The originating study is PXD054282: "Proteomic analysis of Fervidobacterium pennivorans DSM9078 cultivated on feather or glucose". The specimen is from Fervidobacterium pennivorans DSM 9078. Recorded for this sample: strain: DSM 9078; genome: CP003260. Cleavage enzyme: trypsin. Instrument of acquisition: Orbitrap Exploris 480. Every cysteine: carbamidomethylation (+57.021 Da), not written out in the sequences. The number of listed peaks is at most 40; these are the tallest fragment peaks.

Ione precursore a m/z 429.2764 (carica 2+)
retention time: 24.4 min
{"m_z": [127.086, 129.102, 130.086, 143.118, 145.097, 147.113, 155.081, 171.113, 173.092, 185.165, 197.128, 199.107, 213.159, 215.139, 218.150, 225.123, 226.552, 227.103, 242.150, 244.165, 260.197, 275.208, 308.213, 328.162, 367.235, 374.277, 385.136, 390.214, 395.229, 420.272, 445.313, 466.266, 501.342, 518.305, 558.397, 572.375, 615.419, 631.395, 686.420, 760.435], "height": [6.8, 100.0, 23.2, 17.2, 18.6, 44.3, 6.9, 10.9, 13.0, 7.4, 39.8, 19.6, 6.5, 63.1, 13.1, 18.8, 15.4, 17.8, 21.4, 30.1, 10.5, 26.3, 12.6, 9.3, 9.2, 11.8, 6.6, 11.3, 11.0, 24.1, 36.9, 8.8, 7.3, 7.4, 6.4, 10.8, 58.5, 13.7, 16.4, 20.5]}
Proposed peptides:
#1 ELGLAVKK (almost certain)
Chemical formula: C39H72N10O11 | Theoretical neutral mass: 856.5382 Da | Error: +0.1 ppm | Intensity explained: 61% | Cleavages seen: 6 of 7 | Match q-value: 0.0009 | From protein: DUF4912 domain-containing protein (Ferpe_1205, H9UCQ0) | Protein positions: 26-33 | Organism: Fervidobacterium pennivorans | Residues whose order the peaks leave open: E1-L2
Assignments:
129.102  y1-18
215.139  a2
615.419  y6
147.113  y1
445.313  y4
275.208  y2
420.272  prec-18(2+)
130.086  y1-17
242.150  int. GLA
225.123  b2-18
143.118  int. LG-28
308.213  y6(2+)
374.277  y3
395.229  b4-18
171.113  int. LG
466.266  b5-18
558.397  y5
Probable co-eluting peptide: PELKGWK, 2+, precursor 429.25. Ions: b2 227.103, y3 390.214, y4 518.305, y5 631.395, y6 760.435